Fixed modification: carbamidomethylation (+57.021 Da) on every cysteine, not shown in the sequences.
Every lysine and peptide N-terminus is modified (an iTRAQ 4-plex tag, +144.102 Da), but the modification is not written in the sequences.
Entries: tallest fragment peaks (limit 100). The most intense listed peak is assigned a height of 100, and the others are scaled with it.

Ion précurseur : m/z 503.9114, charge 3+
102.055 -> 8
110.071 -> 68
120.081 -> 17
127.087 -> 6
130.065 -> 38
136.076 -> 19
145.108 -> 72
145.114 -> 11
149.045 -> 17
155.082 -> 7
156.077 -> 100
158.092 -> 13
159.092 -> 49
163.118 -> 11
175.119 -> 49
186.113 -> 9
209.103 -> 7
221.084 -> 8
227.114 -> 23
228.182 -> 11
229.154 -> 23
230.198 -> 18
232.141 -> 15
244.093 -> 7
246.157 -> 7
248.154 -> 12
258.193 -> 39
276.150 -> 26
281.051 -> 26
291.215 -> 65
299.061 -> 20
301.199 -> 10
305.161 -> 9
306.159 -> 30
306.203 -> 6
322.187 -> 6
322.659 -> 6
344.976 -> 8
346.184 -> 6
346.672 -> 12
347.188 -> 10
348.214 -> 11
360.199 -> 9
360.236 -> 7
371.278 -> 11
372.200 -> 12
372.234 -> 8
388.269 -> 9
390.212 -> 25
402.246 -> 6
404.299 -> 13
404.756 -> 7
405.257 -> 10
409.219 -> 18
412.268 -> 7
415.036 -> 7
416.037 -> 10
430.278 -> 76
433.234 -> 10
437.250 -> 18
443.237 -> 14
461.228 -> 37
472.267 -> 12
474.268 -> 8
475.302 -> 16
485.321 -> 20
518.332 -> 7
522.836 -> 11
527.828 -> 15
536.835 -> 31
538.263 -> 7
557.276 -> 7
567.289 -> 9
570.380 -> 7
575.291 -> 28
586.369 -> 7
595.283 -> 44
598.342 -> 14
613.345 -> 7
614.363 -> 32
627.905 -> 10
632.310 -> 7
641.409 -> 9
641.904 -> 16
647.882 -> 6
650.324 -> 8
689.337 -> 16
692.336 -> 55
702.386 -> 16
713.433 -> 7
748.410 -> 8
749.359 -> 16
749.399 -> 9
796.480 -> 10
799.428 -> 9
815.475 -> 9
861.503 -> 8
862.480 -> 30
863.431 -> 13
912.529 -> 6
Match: SQTNWGPGESFR
Match confidence: very strong, 99%
Modifications: only the fixed ones
Monoisotopic mass: 1508.7130 Da
Mass error: -0.4 ppm
Share of listed intensity explained: 25%
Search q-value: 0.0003
Stretches of unproven order: T3-N4
Assignments:
175.119: y1
322.187: y2
409.219: y3
538.263: y4
595.283: y5
692.336: y6
346.672: y6^2
749.359: y7
232.141: b1
360.199: b2
575.291: b4
158.092: y1-NH3
305.161: y2-NH3
443.237: b3-H2O
557.276: b4-H2O
102.055: E immonium
120.081: F immonium
159.092: W immonium
145.108: cleaved tag

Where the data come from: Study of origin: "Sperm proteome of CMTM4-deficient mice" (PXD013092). This one is from Mus musculus. The sample: material: sperm; itraq mix: Cmtm4 knockout and wild type. Digestion of the proteins employed trypsin. Instrument: Q Exactive.